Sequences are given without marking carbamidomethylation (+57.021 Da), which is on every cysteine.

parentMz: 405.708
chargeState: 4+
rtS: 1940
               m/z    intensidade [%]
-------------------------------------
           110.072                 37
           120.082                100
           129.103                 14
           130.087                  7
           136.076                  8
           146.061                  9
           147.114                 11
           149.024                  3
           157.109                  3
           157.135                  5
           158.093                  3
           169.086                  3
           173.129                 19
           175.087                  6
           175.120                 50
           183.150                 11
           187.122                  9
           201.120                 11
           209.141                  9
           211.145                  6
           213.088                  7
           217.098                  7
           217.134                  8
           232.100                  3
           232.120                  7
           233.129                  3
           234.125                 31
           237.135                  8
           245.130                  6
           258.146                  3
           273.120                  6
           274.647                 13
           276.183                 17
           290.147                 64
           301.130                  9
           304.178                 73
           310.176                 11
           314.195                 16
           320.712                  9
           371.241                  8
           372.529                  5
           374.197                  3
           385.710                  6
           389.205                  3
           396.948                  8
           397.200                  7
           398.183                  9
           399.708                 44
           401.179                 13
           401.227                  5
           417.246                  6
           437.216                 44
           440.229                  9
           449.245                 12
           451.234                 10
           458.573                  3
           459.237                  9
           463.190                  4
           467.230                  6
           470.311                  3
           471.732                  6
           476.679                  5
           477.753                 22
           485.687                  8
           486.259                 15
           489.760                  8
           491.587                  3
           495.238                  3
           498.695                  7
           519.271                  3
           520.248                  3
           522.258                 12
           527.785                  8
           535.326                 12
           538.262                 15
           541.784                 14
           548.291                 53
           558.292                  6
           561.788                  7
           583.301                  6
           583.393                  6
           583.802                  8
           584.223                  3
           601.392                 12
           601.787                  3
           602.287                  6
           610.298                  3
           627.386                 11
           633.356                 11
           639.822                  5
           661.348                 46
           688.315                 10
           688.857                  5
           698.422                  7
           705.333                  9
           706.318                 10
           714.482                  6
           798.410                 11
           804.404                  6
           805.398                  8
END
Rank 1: RFPPYHVGQTFDR - almost certain, 99%
Modified residues: none
Explained intensity: 56%
Protein's organism: Homo sapiens
Residues whose order the peaks leave open: R1-F2, P4-Y5
Fragment assignments:
immonium H 110.07
immonium F 120.08
immonium Y 136.08
y1-H2O 157.11
y1-NH3 158.09
y1 175.12
b3^2+ 201.12
int(HV-CO) 209.14
int(FP-CO) 217.13
int(HV) 237.14
int(FP) 245.13
y2-NH3 273.12
a2 276.18
y2 290.15
int(YH) 301.13
b2 304.18
int(PYH) 398.18
b6^2+ 399.71
b3 401.23
y3 437.22
b7^2+ 449.25
y8-NH3^2+ 471.73
b8^2+ 477.75
int(PPYH) 495.24
y4-H2O 520.25
y4 538.26
b9^2+ 541.78
b10-H2O^2+ 583.30
b10-H2O^2+ 13C 583.80
y10-NH3^2+ 601.79
y10^2+ 610.30
a5 633.36
b5 661.35
y6-H2O 705.33
y6-NH3 706.32
b6 798.41
y7-H2O 804.40

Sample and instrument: This one is from Homo sapiens. Digestion: trypsin. Spectra were acquired by HCD fragmentation.